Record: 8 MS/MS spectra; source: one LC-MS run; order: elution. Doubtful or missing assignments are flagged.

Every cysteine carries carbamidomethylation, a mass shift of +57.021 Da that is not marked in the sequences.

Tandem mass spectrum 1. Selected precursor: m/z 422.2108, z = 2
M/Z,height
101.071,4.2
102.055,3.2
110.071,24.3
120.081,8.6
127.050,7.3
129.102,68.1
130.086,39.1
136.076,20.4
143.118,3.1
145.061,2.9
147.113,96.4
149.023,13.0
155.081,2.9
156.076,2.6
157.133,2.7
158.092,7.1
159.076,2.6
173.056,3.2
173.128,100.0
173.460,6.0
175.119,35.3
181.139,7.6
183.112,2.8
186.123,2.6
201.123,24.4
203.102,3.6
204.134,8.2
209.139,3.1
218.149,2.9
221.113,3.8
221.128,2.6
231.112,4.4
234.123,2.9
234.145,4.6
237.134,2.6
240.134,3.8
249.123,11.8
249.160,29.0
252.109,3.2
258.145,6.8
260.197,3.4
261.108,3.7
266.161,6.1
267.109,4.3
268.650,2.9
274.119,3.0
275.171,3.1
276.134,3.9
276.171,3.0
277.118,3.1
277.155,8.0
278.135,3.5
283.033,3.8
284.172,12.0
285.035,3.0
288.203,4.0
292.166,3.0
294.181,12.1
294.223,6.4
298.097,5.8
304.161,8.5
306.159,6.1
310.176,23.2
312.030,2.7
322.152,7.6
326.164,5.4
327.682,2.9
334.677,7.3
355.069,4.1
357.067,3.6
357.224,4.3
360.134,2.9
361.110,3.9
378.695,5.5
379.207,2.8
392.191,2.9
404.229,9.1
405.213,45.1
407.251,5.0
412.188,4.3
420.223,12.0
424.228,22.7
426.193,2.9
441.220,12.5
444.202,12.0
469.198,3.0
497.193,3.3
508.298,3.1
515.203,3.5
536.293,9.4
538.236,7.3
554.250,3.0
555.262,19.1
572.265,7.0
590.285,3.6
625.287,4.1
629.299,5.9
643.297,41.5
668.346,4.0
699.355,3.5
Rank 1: SLAQCHK
Chance of being right: 95%
Runners-up: -
Neutral mass: 842.407 Da | Order taken from the database: none
Annotated peaks:
imm Q: 101.071
imm H: 110.071
y1-18: 129.102
y1-17: 130.086
y1: 147.113
a2: 173.128
b2-18: 183.112
b2: 201.123
y2-18: 266.161
y2: 284.172
y5^2: 322.152
int(AQC): 360.134
y6^2: 378.695
y3-18: 426.193
y3: 444.202
int(AQCH): 497.193
y4-18: 554.250
y4: 572.265
y5: 643.297

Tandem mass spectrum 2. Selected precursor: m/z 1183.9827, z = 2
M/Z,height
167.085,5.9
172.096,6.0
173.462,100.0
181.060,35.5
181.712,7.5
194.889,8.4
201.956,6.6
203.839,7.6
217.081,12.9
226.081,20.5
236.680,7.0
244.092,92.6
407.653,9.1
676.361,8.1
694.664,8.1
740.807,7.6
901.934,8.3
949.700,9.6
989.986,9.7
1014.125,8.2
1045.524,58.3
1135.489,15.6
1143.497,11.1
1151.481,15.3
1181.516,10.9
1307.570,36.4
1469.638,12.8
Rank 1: unassigned
Neutral mass: 2365.951 Da

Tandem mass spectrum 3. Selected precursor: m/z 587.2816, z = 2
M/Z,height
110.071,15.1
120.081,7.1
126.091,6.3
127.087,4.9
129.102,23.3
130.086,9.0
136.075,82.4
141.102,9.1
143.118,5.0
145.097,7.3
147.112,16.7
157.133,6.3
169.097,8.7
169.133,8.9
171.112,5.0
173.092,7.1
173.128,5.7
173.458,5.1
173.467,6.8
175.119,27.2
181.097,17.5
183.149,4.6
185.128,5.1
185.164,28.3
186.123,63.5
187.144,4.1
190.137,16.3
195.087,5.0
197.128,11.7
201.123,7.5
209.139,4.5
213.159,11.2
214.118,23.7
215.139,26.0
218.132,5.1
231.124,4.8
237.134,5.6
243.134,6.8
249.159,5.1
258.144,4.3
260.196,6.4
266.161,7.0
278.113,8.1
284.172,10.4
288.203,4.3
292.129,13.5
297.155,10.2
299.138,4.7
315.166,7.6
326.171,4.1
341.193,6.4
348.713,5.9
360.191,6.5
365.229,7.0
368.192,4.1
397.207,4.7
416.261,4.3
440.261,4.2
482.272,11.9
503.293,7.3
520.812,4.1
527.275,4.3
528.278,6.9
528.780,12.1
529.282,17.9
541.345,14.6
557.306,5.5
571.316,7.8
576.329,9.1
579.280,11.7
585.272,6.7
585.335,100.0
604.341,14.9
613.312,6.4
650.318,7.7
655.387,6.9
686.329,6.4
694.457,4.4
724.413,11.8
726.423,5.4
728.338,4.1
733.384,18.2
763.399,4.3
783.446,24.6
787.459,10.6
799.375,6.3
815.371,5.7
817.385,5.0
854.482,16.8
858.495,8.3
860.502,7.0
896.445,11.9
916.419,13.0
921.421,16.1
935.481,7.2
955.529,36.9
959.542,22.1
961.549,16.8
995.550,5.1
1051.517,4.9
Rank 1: GGYYETSGALR
Chance of being right: 95%
Runners-up: -
Neutral mass: 1172.549 Da | Order taken from the database: G1-Y3, G8-A9
Annotated peaks:
imm Y: 136.075
y1: 175.119
b3: 278.113
y2: 288.203
y4: 416.261
y5: 503.293
y6: 604.341
y7: 733.384
y8: 896.445

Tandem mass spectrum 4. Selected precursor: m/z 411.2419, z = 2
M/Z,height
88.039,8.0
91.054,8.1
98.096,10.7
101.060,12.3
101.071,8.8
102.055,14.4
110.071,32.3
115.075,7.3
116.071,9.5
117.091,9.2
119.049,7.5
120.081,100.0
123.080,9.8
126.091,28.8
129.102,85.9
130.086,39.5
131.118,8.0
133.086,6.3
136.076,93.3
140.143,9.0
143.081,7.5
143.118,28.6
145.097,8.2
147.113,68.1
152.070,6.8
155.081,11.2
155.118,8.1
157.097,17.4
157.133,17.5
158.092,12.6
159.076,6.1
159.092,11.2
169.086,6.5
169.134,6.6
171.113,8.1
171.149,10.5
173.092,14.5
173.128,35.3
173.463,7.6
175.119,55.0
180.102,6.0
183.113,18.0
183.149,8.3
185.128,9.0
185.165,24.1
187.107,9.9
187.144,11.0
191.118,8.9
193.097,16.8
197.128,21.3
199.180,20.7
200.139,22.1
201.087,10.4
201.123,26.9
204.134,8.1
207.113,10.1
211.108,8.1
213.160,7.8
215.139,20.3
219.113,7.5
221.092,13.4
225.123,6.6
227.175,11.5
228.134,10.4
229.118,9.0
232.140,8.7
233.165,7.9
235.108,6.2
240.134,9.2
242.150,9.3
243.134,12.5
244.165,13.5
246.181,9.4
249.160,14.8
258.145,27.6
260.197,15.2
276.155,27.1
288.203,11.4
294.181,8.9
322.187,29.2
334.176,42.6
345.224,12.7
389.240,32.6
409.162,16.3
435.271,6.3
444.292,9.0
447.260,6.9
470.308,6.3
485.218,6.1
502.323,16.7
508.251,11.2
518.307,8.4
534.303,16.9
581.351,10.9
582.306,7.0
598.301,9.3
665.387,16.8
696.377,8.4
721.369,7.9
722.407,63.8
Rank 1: VGYLLEK
Chance of being right: 95%
Runners-up: -
Neutral mass: 820.469 Da | Order taken from the database: none
Annotated peaks:
imm E: 102.055
a2: 129.102
y1-17: 130.086
imm Y: 136.076
y1: 147.113
b2: 157.097
y2-18: 258.145
y2: 276.155
int(GYL): 334.176
y3: 389.240
int(GYLL): 447.260
y4: 502.323
y5: 665.387
y6: 722.407

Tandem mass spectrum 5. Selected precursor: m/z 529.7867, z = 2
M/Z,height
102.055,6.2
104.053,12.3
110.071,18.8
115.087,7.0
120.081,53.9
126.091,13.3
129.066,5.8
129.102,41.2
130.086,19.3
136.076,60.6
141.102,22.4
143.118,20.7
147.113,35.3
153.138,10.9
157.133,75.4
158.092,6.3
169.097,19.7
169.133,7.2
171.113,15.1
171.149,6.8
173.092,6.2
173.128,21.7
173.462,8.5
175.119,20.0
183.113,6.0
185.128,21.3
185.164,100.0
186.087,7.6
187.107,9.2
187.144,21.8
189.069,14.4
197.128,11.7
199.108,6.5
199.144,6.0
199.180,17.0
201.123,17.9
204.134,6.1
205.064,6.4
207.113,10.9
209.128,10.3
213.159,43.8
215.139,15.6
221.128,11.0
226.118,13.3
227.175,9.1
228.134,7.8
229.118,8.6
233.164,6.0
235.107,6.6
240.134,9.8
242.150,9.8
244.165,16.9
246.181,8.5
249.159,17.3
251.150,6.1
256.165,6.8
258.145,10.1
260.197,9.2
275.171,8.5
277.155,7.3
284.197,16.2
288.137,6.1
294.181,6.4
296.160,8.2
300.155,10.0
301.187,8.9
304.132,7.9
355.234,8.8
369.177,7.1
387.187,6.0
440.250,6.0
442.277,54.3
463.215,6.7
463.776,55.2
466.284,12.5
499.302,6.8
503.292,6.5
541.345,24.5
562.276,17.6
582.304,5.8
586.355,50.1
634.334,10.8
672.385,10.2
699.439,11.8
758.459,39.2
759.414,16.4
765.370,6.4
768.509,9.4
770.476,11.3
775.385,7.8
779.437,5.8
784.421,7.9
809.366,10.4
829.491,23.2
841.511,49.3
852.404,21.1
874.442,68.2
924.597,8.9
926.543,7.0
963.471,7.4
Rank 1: AIDSMVPIGR
Chance of being right: 90%
Runners-up: -
Neutral mass: 1057.559 Da | Order taken from the database: A1-I2, P7-G9
Annotated peaks:
imm M: 104.053
a2: 157.133
y1-17: 158.092
y1: 175.119
b2: 185.128
b3: 300.155
b4-18: 369.177
b4: 387.187
y4: 442.277
y5: 541.345
y6: 672.385
y7: 759.414
y8: 874.442

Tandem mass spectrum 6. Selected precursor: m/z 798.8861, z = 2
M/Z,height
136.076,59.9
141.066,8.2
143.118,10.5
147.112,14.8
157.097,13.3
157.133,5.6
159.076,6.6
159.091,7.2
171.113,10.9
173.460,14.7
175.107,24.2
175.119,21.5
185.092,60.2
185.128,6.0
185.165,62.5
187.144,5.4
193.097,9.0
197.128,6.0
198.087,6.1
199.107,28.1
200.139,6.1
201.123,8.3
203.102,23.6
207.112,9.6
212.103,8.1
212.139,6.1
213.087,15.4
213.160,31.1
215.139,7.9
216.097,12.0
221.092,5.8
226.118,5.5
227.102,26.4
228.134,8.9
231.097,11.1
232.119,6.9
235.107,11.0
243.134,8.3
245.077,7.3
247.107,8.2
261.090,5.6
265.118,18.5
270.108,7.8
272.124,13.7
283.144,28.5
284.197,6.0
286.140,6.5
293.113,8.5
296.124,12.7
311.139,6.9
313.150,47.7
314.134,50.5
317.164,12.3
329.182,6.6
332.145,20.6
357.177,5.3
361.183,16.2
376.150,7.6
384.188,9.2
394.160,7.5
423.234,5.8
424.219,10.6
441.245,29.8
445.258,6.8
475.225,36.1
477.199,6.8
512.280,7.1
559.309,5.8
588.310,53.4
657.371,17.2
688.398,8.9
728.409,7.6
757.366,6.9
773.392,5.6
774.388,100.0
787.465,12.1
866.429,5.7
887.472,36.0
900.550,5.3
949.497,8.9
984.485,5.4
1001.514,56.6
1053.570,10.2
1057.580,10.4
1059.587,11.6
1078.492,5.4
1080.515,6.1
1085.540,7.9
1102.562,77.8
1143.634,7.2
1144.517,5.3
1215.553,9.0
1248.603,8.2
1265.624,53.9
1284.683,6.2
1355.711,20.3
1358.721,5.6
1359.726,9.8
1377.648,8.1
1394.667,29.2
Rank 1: not identified
Neutral mass: 1595.758 Da

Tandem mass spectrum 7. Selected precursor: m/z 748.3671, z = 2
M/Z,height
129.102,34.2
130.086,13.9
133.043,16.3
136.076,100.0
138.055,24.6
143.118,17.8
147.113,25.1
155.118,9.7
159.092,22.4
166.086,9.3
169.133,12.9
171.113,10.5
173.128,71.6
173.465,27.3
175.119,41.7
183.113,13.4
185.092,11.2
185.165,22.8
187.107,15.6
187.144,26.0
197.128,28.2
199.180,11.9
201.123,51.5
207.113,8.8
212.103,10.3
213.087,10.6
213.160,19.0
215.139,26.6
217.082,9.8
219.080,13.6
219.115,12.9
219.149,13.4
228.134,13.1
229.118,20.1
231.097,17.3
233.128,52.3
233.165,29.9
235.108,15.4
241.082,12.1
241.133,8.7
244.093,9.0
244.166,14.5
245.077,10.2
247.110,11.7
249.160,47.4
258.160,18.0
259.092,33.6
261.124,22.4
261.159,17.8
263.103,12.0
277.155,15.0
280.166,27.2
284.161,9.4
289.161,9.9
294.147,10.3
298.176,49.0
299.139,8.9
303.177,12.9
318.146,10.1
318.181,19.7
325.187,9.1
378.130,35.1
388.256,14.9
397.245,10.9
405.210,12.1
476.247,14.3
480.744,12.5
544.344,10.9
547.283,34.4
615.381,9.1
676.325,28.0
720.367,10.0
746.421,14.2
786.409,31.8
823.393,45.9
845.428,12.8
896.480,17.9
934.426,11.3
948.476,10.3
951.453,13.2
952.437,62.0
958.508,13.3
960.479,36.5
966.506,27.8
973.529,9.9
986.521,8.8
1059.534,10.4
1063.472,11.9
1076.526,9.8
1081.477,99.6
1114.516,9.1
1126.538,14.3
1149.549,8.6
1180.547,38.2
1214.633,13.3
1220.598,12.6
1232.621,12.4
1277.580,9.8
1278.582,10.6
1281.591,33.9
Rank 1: [Gln->pyro-Glu]-QEPVVDATQEPTAK
Chance of being right: 50%
Runners-up: -
Neutral mass: 1494.720 Da
Annotated peaks:
y1-18: 129.102
y1-17: 130.086
y1: 147.113
y2-17: 201.123
a2: 213.087
b2: 241.082
y9^2: 480.744
b8: 823.393
y8: 845.428
b9-17: 934.426
b9: 951.453
y9: 960.479
y10: 1059.534
b10-17: 1063.472
b12: 1278.582

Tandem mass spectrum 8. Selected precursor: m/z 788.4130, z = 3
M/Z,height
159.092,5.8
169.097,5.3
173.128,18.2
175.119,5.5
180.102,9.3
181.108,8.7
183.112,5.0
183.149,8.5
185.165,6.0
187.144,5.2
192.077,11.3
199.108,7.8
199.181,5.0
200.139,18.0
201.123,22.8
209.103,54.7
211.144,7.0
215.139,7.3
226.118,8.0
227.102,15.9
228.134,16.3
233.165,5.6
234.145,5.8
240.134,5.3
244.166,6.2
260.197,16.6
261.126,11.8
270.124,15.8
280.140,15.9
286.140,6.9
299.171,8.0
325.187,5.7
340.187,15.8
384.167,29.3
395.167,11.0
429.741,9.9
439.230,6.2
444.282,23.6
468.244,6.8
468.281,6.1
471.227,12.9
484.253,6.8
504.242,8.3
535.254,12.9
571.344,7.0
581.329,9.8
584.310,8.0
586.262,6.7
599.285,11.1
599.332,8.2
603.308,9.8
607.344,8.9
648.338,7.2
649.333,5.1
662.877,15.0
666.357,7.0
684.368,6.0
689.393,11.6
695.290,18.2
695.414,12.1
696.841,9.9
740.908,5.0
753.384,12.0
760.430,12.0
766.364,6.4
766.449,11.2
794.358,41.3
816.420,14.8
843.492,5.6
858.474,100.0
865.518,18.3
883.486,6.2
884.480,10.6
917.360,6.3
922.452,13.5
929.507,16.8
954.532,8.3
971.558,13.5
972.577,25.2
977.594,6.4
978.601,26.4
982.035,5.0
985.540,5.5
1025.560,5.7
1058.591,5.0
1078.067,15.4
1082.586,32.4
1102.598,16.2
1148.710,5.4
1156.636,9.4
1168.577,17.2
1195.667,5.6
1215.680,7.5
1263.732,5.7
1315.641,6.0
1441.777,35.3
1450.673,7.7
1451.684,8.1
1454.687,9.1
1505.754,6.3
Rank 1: none found
Neutral mass: 2362.217 Da

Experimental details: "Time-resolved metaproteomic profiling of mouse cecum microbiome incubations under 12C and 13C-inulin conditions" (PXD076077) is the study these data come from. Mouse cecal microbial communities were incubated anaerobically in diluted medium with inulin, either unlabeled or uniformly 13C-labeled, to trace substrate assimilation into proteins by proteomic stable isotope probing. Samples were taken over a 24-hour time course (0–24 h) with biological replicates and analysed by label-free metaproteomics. Proteolysis was carried out with trypsin. MS/MS on Orbitrap Fusion, fragmentation by HCD.